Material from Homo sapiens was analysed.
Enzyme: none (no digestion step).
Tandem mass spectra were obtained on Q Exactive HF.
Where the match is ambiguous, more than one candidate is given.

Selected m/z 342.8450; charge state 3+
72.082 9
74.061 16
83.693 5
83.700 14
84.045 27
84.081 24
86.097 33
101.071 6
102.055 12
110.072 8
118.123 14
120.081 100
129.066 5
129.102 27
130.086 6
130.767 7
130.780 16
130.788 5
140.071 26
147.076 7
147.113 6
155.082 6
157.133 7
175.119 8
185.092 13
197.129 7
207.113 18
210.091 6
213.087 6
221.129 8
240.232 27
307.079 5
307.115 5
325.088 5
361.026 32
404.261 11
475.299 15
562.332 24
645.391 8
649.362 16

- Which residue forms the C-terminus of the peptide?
  Arginine (R).

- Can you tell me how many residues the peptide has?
  9 amino acid residues.

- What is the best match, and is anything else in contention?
  * ETFSSATKR, 0.99

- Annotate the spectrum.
  m/z 175.12: y1
m/z 404.26: y3
m/z 475.30: y4
m/z 562.33: y5
m/z 649.36: y6
m/z 213.09: b2-H2O
m/z 102.06: a1
m/z 74.06: T immonium
m/z 84.05: E-H2O immonium
m/z 84.08: K-NH3 immonium
m/z 120.08: F immonium

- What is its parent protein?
  Xyloside xylosyltransferase 1 (XXYLT1, Q8NBI6), residues 46 to 54.

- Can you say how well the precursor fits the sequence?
  Theory gives m/z 342.8453; the error is then -1.0 ppm.

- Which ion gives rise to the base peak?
  At m/z 120.081: F immonium, corresponding to the immonium ion of phenylalanine.